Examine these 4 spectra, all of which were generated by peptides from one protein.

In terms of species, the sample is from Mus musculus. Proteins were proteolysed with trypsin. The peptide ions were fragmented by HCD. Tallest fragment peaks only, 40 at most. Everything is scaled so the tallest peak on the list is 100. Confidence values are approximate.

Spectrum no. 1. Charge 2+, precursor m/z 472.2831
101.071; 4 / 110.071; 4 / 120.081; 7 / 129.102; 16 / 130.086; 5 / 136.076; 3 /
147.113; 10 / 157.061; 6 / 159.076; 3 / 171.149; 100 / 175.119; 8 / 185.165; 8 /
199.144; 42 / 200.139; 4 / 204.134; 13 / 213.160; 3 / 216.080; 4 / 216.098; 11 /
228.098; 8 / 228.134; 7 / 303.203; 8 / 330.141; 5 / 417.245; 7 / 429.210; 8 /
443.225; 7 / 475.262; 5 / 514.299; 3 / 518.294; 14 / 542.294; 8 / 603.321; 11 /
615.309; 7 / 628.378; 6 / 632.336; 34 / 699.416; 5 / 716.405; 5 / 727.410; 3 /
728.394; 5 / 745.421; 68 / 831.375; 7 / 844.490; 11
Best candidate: VVINTNVGK [near certain]
Fragment assignments: 147.113 y1; 204.134 y2; 303.203 y3; 417.245 y4; 518.294 y5; 632.336 y6; 745.421 y7; 844.490 y8; 199.144 b2; 129.102 y1-H2O; 130.086 y1-NH3; 615.309 y6-NH3; 727.410 y7-H2O; 728.394 y7-NH3; 171.149 a2; 185.165 internal-VI-CO; 200.139 internal-IN-CO; 213.160 internal-VI; 216.098 internal-NT; 228.134 internal-IN; 330.141 internal-NTN; 429.210 internal-NTNV; 443.225 internal-INTN

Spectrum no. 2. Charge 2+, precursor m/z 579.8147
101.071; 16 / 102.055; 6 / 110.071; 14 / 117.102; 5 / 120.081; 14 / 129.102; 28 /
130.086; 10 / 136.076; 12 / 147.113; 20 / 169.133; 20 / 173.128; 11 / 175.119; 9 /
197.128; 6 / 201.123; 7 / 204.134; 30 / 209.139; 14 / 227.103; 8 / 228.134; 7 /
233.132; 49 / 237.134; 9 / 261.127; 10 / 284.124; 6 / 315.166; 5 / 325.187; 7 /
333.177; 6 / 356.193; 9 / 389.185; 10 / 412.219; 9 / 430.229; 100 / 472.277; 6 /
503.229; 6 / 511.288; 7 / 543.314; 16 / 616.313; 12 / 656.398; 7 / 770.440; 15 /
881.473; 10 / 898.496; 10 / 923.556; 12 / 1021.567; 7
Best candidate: M[+15.9949]LQNLLPEGK [near certain]
Fragment assignments: 147.113 y1; 204.134 y2; 333.177 y3; 430.229 y4; 543.314 y5; 656.398 y6; 770.440 y7; 898.496 y8; 261.127 b2; 389.185 b3; 503.229 b4; 616.313 b5; 129.102 y1-H2O; 130.086 y1-NH3; 315.166 y3-H2O; 412.219 y4-H2O; 881.473 y8-NH3; 197.128 b2-CH4SO; 325.187 b3-CH4SO; 233.132 a2; 227.103 internal-PE; 228.134 internal-NL; 284.124 internal-PEG; 356.193 internal-LQN; 101.071 Imm-Q; 102.055 Imm-E

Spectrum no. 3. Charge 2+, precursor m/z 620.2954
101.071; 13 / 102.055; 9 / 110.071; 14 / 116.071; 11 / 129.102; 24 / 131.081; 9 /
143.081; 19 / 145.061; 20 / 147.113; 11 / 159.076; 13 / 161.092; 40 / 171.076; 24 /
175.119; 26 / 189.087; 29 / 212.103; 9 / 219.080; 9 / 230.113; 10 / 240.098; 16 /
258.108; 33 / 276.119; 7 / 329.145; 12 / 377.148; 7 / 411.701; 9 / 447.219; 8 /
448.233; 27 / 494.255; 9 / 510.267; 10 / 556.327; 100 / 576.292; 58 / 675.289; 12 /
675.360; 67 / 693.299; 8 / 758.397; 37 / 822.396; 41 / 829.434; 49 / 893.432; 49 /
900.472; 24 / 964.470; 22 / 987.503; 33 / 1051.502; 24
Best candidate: TSSAAM[+15.9949]VQC[+57.0215]LR [near certain]
Fragment assignments: 175.119 y1; 448.233 y3; 576.292 y4; 675.360 y5; 822.396 y6; 411.701 y6++; 893.432 y7; 447.219 y7++; 964.470 y8; 1051.502 y9; 189.087 b2; 276.119 b3; 758.397 y6-CH4SO; 829.434 y7-CH4SO; 900.472 y8-CH4SO; 987.503 y9-CH4SO; 171.076 b2-H2O; 258.108 b3-H2O; 329.145 b4-H2O; 161.092 a2; 131.081 internal-SA-CO; 143.081 internal-AA; 159.076 internal-SA; 212.103 internal-SAA-H2O; 219.080 internal-AM[+15.9949]; 230.113 internal-SAA; 377.148 internal-SAAM[+15.9949]; 101.071 Imm-Q

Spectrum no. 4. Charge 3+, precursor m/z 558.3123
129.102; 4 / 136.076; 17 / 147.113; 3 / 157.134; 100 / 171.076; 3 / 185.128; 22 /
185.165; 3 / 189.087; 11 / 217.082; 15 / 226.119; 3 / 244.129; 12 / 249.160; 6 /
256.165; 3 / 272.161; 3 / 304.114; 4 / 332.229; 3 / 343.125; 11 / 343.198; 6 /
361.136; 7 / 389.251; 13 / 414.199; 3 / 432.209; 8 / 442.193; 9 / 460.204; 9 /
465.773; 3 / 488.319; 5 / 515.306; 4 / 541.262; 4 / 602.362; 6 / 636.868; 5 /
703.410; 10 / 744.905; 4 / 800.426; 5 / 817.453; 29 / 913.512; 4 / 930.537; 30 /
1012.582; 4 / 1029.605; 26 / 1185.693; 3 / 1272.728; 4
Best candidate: AISESGVVINTNVGK[+57.0215]K [very likely]
Fragment assignments: 147.113 y1; 332.229 y2; 389.251 y3; 488.319 y4; 602.362 y5; 703.410 y6; 817.453 y7; 930.537 y8; 465.773 y8++; 1029.605 y9; 515.306 y9++; 1185.693 y11; 1272.728 y12; 636.868 y12++; 744.905 y14++; 185.128 b2; 272.161 b3; 129.102 y1-H2O; 800.426 y7-NH3; 913.512 y8-NH3; 1012.582 y9-NH3; 157.134 a2; 189.087 internal-SE-CO; 217.082 internal-SE; 226.119 internal-SGV-H2O; 244.129 internal-SGV; 256.165 internal-GVV; 304.114 internal-SES; 343.198 internal-SGVV; 361.136 internal-SESG

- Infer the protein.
  Carboxylesterase 1C (Ces1c, P23953).

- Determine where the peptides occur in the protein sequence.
  AISESGVVINTNVGKK (243-258), VVINTNVGK (249-257), TSSAAMVQCLR (276-286), MLQNLLPEGK (350-359).

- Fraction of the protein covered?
  Sequence coverage is 7% (37 of 554 residues).